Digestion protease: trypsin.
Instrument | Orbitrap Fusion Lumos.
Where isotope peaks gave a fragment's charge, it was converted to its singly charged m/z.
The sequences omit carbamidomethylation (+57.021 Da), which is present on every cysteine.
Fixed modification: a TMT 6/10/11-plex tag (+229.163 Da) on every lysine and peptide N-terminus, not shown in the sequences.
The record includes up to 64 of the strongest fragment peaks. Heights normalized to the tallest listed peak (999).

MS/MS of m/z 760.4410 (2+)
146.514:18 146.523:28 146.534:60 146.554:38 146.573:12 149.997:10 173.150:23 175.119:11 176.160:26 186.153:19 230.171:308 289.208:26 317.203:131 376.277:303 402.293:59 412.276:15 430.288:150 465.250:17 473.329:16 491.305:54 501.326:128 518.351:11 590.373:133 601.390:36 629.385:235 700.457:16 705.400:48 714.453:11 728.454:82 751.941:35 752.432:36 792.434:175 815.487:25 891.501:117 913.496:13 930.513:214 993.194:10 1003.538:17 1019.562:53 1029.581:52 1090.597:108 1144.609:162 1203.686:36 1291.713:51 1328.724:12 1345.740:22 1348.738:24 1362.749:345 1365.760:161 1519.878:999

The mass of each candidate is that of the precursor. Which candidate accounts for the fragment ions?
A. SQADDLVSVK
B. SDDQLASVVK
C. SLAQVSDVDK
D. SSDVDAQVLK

C (SLAQVSDVDK).

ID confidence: very high, 99%
Interpreted peaks: 230.171 is tag ion | 289.208 is a1 | 317.203 is b1 | 376.277 is y1 | 402.293 is a2 | 412.276 is b2-H2O | 430.288 is b2 | 473.329 is a3 | 491.305 is y2 | 501.326 is b3 | 590.373 is y3 | 601.390 is a4 | 629.385 is b4 | 700.457 is a5 | 705.400 is y4 | 728.454 is b5 | 792.434 is y5 | 815.487 is b6 | 891.501 is y6 | 930.513 is b7 | 1019.562 is y7 | 1029.581 is b8 | 1090.597 is y8 | 1144.609 is b9 | 1203.686 is y9 | 1519.878 is precursor